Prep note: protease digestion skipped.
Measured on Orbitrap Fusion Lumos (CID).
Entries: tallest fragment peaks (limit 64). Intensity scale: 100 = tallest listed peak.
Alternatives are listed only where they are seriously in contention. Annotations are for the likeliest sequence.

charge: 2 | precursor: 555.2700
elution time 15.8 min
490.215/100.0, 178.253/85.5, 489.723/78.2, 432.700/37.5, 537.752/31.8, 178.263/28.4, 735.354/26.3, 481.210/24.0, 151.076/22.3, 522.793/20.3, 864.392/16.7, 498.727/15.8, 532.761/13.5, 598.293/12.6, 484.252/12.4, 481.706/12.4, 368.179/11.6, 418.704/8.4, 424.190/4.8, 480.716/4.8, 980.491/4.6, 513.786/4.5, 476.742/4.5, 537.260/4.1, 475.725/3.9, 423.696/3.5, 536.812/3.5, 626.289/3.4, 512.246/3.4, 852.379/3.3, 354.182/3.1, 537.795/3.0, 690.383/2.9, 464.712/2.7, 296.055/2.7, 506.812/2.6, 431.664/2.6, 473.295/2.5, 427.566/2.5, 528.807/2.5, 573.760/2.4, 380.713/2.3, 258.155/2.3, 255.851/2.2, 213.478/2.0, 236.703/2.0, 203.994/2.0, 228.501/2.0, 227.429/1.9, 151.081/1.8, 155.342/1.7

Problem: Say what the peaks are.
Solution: y4 at 512.246 | y5 at 626.289 | y7 at 852.379 | b2 at 258.155 | b4 at 484.252 | b5 at 598.293 | b6 at 735.354 | b6^2+ at 368.179 | b7 at 864.392 | b7^2+ at 432.700 | b8^2+ at 489.723 | b7-H2O^2+ at 423.696 | b7-NH3^2+ at 424.190 | b8-H2O^2+ at 480.716 | b8-NH3^2+ at 481.210

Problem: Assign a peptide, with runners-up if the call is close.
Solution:
1) RTPENHENL (0.99)

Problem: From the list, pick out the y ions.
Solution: y4, y5 and y7.

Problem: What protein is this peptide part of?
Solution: Lysine-specific demethylase 3B (KDM3B, Q7LBC6), residues 613 to 621.